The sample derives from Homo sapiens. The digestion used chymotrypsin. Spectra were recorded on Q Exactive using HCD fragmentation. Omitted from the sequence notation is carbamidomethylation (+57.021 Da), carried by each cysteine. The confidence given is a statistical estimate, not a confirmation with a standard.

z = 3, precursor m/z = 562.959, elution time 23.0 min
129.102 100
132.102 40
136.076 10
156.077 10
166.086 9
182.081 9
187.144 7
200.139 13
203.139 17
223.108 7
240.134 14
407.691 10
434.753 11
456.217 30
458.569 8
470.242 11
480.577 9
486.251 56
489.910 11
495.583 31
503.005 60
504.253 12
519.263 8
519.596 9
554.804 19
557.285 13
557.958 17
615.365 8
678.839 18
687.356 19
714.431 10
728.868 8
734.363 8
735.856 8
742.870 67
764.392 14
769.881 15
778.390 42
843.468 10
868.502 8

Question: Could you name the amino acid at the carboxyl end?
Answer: Residue: leucine or isoleucine (L/I).

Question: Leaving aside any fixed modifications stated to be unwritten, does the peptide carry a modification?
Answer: No reportable modification.

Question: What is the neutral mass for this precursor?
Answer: 1685.855 Da, where the mass equals 3 times (m/z − 1.00728).

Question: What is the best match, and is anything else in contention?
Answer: AKEKEEEEVRQQAL (confidence 99%)

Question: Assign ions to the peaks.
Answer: 132.102 -> y(1); 203.139 -> y(2); 615.365 -> y(5); 714.431 -> y(6); 843.468 -> y(7); 200.139 -> b(2); 678.839 -> b(11)++; 742.870 -> b(12)++; 778.390 -> b(13)++; 735.856 -> y(12)-NH3++; 734.363 -> b(12)-NH3++; 769.881 -> b(13)-NH3++; 557.285 -> prec-NH3+++